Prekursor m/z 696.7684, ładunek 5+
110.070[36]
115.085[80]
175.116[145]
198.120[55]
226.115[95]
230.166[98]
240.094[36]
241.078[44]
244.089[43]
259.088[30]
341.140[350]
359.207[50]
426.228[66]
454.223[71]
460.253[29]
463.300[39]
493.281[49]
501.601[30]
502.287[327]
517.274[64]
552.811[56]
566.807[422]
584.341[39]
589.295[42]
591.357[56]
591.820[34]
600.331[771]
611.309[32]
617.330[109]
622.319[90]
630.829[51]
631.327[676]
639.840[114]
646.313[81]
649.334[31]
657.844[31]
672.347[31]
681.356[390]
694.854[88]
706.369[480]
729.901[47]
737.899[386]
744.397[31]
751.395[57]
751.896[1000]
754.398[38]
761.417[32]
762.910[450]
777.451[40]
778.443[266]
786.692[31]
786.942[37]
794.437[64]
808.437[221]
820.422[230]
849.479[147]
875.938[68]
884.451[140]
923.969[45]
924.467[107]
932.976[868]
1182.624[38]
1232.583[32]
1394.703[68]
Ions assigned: 175.116 is y1, 584.341 is y5, 778.443 is y7, 849.479 is y8, 600.331 is y11²⁺, 657.844 is y12²⁺, 706.369 is y13²⁺, 762.910 is y14²⁺, 820.422 is y15²⁺, 884.451 is y16²⁺, 932.976 is y17²⁺, 622.319 is y17³⁺, 359.207 is b1, 460.253 is b2, 517.274 is b3, 646.313 is b4, 502.287 is b5²⁺, 566.807 is b6²⁺, 631.327 is b7²⁺, 751.896 is b9²⁺, 808.437 is b10²⁺, 761.417 is y7-NH3, 1182.624 is y11-NH3, 591.820 is y11-NH3²⁺, 649.334 is y12-NH3²⁺, 1394.703 is y13-NH3, 754.398 is y14-NH3²⁺, 875.938 is y16-NH3²⁺, 923.969 is y17-H2O²⁺, 924.467 is y17-NH3²⁺, 493.281 is b5-H2O²⁺, 198.120 is PQ-CO internal, 226.115 is PQ internal, 241.078 is EE-H2O internal, 244.089 is QD internal, 259.088 is EE internal, 341.140 is PQD internal, 454.223 is IPQD internal, 744.397 is K[+229.1629]EEQ internal, 110.070 is H immonium, 230.166 is cleaved tag
Candidate peptides:
1. [+229.1629]-ETGEK[+229.1629]EEQLIPQDIPDGHRAPPPLAQR (near certain)
Modified residues: a TMT 6/10/11-plex tag on the N-terminus and a TMT 6/10/11-plex tag on K5; Chemical formula: C146[13C]8H249N41[15N]2O48; Calculated monoisotopic mass: 3478.8574 Da; Backbone bonds with an ion: 19 of 26; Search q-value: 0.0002; Source protein: Protein FAM117B (Fam117b, Q3U3E2); Location: 354-380; Taxon: Mus musculus; Observed mass: 3478.806 Da

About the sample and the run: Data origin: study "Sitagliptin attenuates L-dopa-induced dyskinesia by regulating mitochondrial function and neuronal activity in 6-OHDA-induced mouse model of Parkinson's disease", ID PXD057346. Material from Mus musculus was analysed. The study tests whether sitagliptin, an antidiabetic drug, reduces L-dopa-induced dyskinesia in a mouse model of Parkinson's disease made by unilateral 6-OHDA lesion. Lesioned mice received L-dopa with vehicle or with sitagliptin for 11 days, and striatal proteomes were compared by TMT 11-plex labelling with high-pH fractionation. The sample: run type: fraction series; material: striatum; mixed conditions: vehicle + L-dopa and sitagliptin + L-dopa; fraction: fraction 07. Digestion: trypsin. MS2 spectra: HCD, acquired on Orbitrap Exploris 240.